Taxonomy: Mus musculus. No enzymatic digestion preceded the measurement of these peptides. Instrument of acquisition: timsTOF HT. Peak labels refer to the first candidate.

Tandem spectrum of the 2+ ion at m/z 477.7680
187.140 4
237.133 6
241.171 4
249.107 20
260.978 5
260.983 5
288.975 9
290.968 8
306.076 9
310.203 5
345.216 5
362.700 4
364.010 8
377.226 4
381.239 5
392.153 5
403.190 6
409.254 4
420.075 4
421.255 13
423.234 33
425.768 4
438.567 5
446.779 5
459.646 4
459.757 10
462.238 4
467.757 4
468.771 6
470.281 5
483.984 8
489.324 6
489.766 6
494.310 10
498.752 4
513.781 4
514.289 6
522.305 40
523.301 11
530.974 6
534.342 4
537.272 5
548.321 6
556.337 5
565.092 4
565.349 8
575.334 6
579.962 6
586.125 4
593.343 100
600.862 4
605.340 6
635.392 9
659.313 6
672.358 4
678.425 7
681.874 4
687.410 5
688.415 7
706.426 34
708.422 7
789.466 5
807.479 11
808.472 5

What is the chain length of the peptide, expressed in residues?
A total of 9 residues.

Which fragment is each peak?
* 237.133 = int HV
* 249.107 = y2+
* 421.255 = int LHVA
* 423.234 = b4+
* 494.310 = a5+
* 514.289 = y5-H2O+
* 522.305 = b5+
* 565.349 = a6+
* 575.334 = b6-H2O+
* 593.343 = b6+
* 688.415 = b7-H2O+
* 706.426 = b7+
* 789.466 = b8-H2O+
* 807.479 = b8+

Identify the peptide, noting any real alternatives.
1. ATLHVALTE | 99%

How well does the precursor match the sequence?
Computed m/z 477.7664, giving +3.4 ppm error.

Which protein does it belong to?
Erythroferrone (Erfe, Q6PGN1), residues 247 to 255.

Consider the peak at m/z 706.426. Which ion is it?
Ion b7+ is the peak at m/z 706.426: the first 7 residues (ATLHVAL), charge 1+.